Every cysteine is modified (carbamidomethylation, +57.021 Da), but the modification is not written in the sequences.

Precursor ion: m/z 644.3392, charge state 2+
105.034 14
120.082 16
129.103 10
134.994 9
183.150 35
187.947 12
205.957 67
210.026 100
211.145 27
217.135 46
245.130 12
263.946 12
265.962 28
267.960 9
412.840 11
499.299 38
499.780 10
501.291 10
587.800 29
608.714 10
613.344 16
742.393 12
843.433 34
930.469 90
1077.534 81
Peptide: LPFSTENPNLR
Match probability: 0.99
Theoretical neutral mass: 1286.6619 Da; Precursor error: +1.5 ppm; Matched intensity: 59%; Source protein: GTP-binding protein, putative (Tc00.1047053506883.100, Q4D562); Protein's organism: Trypanosoma cruzi; Observed mass: 1286.664 Da; Residues whose order the peaks leave open: P8-R11
Ions assigned: 120.082 Imm-F, 183.150 a2, 211.145 b2, 217.135 internal-PF-CO, 245.130 internal-PF, 499.299 y4, 587.800 y10^2+, 613.344 y5, 742.393 y6, 843.433 y7, 930.469 y8, 1077.534 y9

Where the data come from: The study's record names Leishmania tarentolae and Trypanosoma cruzi strain CL Brener. The enzyme used for digestion was trypsin. Measurements were performed with Q Exactive as the instrument.